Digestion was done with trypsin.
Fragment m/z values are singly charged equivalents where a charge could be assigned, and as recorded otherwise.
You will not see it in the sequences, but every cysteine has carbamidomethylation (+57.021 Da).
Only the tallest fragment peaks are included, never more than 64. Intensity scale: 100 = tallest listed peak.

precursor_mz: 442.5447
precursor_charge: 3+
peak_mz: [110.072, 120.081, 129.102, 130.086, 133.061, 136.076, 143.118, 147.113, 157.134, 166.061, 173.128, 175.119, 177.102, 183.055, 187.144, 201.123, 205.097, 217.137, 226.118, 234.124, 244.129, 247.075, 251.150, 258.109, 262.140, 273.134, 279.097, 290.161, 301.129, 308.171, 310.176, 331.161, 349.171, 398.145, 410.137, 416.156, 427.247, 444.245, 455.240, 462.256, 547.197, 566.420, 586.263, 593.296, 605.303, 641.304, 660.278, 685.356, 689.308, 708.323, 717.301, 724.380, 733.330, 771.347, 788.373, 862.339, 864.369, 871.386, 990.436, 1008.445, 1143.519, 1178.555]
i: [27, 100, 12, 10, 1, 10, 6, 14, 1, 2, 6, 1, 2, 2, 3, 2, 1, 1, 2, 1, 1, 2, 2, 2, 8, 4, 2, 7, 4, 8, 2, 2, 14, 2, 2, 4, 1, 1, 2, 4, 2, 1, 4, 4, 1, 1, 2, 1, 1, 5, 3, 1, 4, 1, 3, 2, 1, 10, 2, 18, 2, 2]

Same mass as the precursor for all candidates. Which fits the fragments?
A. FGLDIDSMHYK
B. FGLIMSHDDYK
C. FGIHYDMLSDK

C, namely FGIHYDMLSDK.

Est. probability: 0.99
Fragment annotation: 120.081: imm F | 110.072: imm H | 1008.445: y8 | 349.171: y3 | 147.113: y1 | 129.102: y1-H2O | 130.086: y1-NH3 | 136.076: imm Y | 871.386: y7 | 308.171: int(GIH) | 262.140: y2 | 173.128: int(LS-CO) | 708.323: y6 | 462.256: y4 | 733.330: b6 | 593.296: y5 | 416.156: int(HYD) | 301.129: int(HY) | 273.134: int(HY-CO) | 251.150: int(IH) | 279.097: int(YD) | 410.137: int(YDM) | 547.197: int(HYDM) | 990.436: y8-H2O | 1178.555: y10 | 177.102: a2 | 331.161: y3-H2O | 201.123: int(LS) | 455.240: b4 | 247.075: int(DM) | 864.369: b7 | 244.129: y2-H2O | 427.247: a4 | 205.097: b2 | 444.245: y4-H2O